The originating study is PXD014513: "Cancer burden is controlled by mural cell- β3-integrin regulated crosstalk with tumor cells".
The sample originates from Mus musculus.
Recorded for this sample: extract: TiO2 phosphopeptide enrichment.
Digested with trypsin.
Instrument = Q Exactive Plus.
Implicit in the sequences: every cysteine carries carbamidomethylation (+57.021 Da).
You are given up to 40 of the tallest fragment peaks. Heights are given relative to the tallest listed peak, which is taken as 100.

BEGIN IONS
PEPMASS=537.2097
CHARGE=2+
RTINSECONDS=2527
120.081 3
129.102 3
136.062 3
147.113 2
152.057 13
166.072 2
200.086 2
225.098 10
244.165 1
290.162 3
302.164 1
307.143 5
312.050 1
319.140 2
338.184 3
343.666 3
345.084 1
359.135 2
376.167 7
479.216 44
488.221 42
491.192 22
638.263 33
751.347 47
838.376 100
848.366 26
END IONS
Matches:
* HSLFDS[Phospho]CK | 0.99
Modified residues: phosphorylation on S6
Precursor error: -0.0 ppm
Cleavages seen: 4 of 7
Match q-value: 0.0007
Protein match: Solute carrier family 15 member 4 (Slc15a4, Q91W98)
Protein's organism: Mus musculus
Observed mass: 1072.405 Da
Residues whose order the peaks leave open: H1-S2, F4-S6
Labelled peaks: y1 = 147.113, y2 = 307.143, b2 = 225.098, b3 = 338.184, y1-H2O = 129.102, y3-H3PO4 = 376.167, y4-H3PO4 = 491.192, y5-H3PO4 = 638.263, y6-H3PO4 = 751.347, y7-H3PO4 = 838.376, p-H3PO4++ = 488.221, immonium F = 120.081